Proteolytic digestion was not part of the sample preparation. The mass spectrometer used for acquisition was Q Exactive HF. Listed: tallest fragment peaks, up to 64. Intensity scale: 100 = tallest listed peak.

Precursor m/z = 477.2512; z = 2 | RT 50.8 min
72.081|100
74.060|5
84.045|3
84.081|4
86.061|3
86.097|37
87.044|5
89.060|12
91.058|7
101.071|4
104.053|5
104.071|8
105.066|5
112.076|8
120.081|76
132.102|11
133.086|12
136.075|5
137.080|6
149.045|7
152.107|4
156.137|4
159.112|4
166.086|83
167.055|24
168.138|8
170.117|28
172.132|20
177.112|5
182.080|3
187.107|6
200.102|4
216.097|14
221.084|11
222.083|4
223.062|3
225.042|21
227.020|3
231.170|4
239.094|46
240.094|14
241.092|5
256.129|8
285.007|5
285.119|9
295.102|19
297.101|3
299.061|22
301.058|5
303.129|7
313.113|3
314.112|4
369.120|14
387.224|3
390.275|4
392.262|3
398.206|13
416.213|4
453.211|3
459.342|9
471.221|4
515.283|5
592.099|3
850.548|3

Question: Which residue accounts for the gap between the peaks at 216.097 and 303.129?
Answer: That is a gap of 87.032, so it matches serine (S) (residue mass 87.032).

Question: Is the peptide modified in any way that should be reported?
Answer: Nope.

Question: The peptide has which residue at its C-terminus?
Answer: Phenylalanine (F)

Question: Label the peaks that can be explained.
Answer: y(1) +F 166.086; b(2) +SQ 216.097; b(3) +S 303.129; b(4) +I 416.213; b(5) +V 515.283; b(3)-18 285.119; b(4)-18 398.206; int VS-28 159.112; int VS 187.107; int SIVS 387.224; immonium V 72.081; immonium Q-17 84.045; immonium L/I 86.097; immonium Q 101.071; immonium F 120.081

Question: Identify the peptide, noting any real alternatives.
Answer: SQSIVSSVF (99%)

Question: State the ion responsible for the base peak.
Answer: The signal at m/z 72.081 is annotated immonium V: the immonium ion of valine.